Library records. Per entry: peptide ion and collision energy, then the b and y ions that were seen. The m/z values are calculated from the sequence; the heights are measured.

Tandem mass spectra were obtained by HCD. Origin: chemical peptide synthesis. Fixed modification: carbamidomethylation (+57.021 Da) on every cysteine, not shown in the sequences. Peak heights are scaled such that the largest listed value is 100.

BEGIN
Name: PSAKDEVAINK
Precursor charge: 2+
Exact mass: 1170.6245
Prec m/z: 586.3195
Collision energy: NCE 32
Product m/z	height %	Annotation
147.113	32	y1
185.092	25	b2
256.129	18	b3
261.156	100	y2
374.240	20	y3
384.224	18	b4
399.703	10	b8(2+)
445.277	25	y4
456.245	5	b9(2+)
458.759	15	y8(2+)
494.277	20	y9(2+)
499.251	15	b5
513.267	2	b10(2+)
537.793	52	y10(2+)
544.345	12	y5
628.294	15	b6
673.388	15	y6
727.362	27	b7
788.415	43	y7
798.399	52	b8
911.483	32	b9
916.510	20	y8
987.547	20	y9
1025.526	8	b10
1074.579	22	y10
END

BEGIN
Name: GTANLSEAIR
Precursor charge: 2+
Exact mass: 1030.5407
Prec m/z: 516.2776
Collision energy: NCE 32
Product m/z	height %	Annotation
159.076	14	b2
175.119	10	y1
230.114	1	b3
288.203	4	y2
344.156	5	b4
344.703	1	y6(2+)
359.240	13	y3
457.241	5	b5
488.283	25	y4
575.315	100	y5
688.399	36	y6
802.442	38	y7
873.479	26	y8
END

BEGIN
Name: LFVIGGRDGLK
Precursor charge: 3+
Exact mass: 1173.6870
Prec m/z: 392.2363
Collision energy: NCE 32
Product m/z	height %	Annotation
147.113	13	y1
260.197	1	y2
261.160	16	b2
317.218	7	y3
351.698	8	y7(2+)
360.228	1	b3
408.240	27	y8(2+)
432.245	1	y4
457.775	9	y9(2+)
531.309	2	y10(2+)
645.368	6	y6
702.389	100	y7
815.473	53	y8
914.542	3	y9
END

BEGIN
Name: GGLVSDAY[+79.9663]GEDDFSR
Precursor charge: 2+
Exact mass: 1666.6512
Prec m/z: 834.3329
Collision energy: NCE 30
Product m/z	height %	Annotation
175.119	17	y1
228.134	75	b3
327.203	12	b4
409.219	13	y3
524.246	29	y4
600.299	9	b7
639.273	14	y5
671.235	8	y11(2+)
768.316	8	y6
825.337	57	y7
1068.367	31	y8
1139.404	44	y9
1254.431	35	y10
1341.463	100	y11
END

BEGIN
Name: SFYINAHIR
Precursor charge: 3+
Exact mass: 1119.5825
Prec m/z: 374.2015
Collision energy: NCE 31
Product m/z	height %	Annotation
175.119	13	y1
213.135	3	y3(2+)
235.108	7	b2
248.653	2	y4(2+)
288.203	9	y2
305.675	10	y5(2+)
362.217	9	y6(2+)
425.262	15	y3
443.748	6	y7(2+)
496.299	22	y4
610.342	100	y5
723.426	26	y6
886.489	1	y7
END

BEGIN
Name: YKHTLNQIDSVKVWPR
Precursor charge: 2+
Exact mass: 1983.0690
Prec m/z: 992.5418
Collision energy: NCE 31
Product m/z	height %	Annotation
175.119	11	y1
272.172	38	y2
292.166	15	b2
429.224	19	b3
458.251	48	y3
530.272	16	b4
557.319	14	y4
643.356	21	b5
685.414	18	y5
757.399	10	b6
778.433	10	y13(2+)
784.483	4	y6
846.963	100	y14(2+)
871.515	45	y7
885.458	7	b7
911.010	10	y15(2+)
986.542	32	y8
998.542	7	b8
1099.626	22	y9
1113.569	12	b9
1200.601	3	b10
1227.684	19	y10
1299.669	5	b11
1341.727	44	y11
1427.764	5	b12
1454.811	29	y12
1526.833	4	b13
1555.859	30	y13
1692.918	3	y14
END

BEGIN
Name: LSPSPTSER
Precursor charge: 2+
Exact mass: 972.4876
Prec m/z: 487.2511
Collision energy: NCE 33
Product m/z	height %	Annotation
175.119	13	y1
201.123	12	b2
295.151	37	y5(2+)
338.667	5	y6(2+)
387.193	37	y7(2+)
391.194	4	y3
430.709	3	y8(2+)
492.241	10	y4
589.294	100	y5
676.326	39	y6
773.379	61	y7
860.411	6	y8
END

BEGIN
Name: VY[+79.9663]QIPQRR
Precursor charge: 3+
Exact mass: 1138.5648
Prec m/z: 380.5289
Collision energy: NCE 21
Product m/z	height %	Annotation
175.119	3	y1
278.669	16	y4(2+)
335.211	9	y5(2+)
343.105	7	b2
399.241	32	y6(2+)
471.164	7	b3
520.755	100	y7(2+)
556.331	5	y4
584.248	2	b4
END

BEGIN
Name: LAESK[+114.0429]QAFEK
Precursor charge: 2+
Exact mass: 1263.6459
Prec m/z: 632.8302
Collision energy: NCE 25
Product m/z	height %	Annotation
147.113	30	y1
185.128	67	b2
276.155	24	y2
314.171	30	b3
401.203	6	b4
423.224	37	y3
476.248	19	y7(2+)
494.261	29	y4
540.770	70	y8(2+)
576.288	100	y9(2+)
622.320	41	y5
643.341	20	b5
771.400	13	b6
842.437	15	b7
864.457	33	y6
951.489	93	y7
989.505	17	b8
1080.532	96	y8
1118.548	24	b9
1151.569	27	y9
END

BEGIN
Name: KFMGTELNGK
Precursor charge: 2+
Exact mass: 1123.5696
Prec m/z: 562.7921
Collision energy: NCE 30
Product m/z	height %	Annotation
147.113	13	y1
204.134	21	y2
276.171	19	b2
283.144	4	b5(2+)
318.177	21	y3
407.211	9	b3
431.261	15	y4
464.233	3	b4
560.304	8	y5
565.280	3	b5
661.352	8	y6
694.323	7	b6
718.373	55	y7
807.407	9	b7
849.413	100	y8
921.450	8	b8
978.471	11	b9
996.482	79	y9
END

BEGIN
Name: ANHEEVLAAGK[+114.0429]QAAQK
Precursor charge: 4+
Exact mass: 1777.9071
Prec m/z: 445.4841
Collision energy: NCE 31
Product m/z	height %	Annotation
147.113	31	y1
186.087	2	b2
273.156	1	y5(2+)
275.171	14	y2
291.119	6	b5(2+)
323.146	13	b3
340.654	5	b6(2+)
346.208	25	y3
367.212	3	y10(3+)
394.225	26	y6(2+)
397.196	3	b7(2+)
417.246	35	y4
422.735	48	y7(2+)
432.714	2	b8(2+)
443.249	2	y12(3+)
452.189	21	b4
458.254	48	y8(2+)
493.773	45	y9(2+)
545.304	39	y5
550.315	14	y10(2+)
581.231	93	b5
680.300	100	b6
787.442	10	y6
793.384	16	b7
844.464	27	y7
864.421	5	b8
915.501	13	y8
986.538	3	y9
END

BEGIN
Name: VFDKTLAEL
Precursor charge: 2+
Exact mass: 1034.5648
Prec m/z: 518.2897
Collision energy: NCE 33
Product m/z	height %	Annotation
132.102	100	y1
247.144	29	b2
261.145	6	y2
332.182	5	y3
362.171	8	b3
490.266	8	b4
546.313	6	y5
591.314	16	b5
674.408	7	y6
704.398	19	b6
775.435	36	b7
789.435	70	y7
904.477	18	b8
936.504	33	y8
END

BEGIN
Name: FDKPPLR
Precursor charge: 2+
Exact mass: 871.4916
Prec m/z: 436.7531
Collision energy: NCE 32
Product m/z	height %	Annotation
175.119	9	y1
241.658	9	y4(2+)
263.103	3	b2
305.705	8	y5(2+)
363.219	2	y6(2+)
385.256	14	y3
482.309	100	y4
610.404	15	y5
725.430	7	y6
END

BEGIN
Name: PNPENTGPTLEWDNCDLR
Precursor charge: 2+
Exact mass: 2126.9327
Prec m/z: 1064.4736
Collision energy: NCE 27
Product m/z	height %	Annotation
212.103	11	b2
288.203	19	y2
438.198	7	b4
552.241	7	b5
653.289	7	b6
677.304	15	y5
792.331	4	y6
958.926	100	y16(2+)
978.410	15	y7
1015.947	4	y17(2+)
1107.452	15	y8
1418.637	11	y11
1475.658	11	y12
END